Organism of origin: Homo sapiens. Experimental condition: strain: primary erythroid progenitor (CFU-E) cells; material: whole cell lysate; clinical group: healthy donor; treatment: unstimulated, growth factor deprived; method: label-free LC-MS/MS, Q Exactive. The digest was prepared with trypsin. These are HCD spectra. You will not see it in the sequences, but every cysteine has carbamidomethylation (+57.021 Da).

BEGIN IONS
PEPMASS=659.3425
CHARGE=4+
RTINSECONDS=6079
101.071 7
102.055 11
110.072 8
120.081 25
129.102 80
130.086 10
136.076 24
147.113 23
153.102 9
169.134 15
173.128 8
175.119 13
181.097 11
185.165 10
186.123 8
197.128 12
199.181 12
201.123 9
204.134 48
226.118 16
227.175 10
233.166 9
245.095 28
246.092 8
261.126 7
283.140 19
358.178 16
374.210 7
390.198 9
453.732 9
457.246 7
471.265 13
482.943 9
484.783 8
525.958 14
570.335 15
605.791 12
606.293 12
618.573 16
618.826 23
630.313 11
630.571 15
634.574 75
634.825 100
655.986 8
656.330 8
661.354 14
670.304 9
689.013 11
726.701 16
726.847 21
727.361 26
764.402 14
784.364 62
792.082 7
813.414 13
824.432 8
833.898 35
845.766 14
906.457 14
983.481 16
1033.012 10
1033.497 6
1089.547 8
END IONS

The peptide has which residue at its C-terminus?
Lysine (K)

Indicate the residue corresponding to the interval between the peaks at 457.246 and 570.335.
Observed difference: 113.089. Matching residue: leucine or isoleucine (L/I). Residue mass: 113.084.

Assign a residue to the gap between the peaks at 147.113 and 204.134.
A gap of 57.021 fits glycine (G), residue mass 57.021.

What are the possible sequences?
VPM(ox)ILVGNKVDLEGEREVSYGEGK
Match probability: 99%
Runners-up: none

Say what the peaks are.
102.06: imm E; 129.10: y1-H2O; 130.09: y1-NH3; 136.08: imm Y; 147.11: y1; 169.13: a2; 186.12: y2-H2O; 197.13: b2; 204.13: y2; 358.18: internal PM(ox)I; 374.21: internal M(ox)IL; 390.20: y4; 457.25: b4; 471.27: internal PM(ox)IL; 484.78: b9(2+); 570.34: b5; 605.79: y11(2+); 606.29: y11(2+) isotope; 634.57: y23(4+); 634.83: y23(4+) isotope; 655.99: y18(3+); 670.30: y12(2+); 689.01: y19(3+); 726.70: y20(3+); 726.85: y13(2+); 764.40: y21(3+); 784.36: y14(2+); 813.41: y22(3+); 833.90: y15(2+); 845.77: y23(3+); 983.48: y18(2+); 1033.01: y19(2+); 1089.55: y20(2+)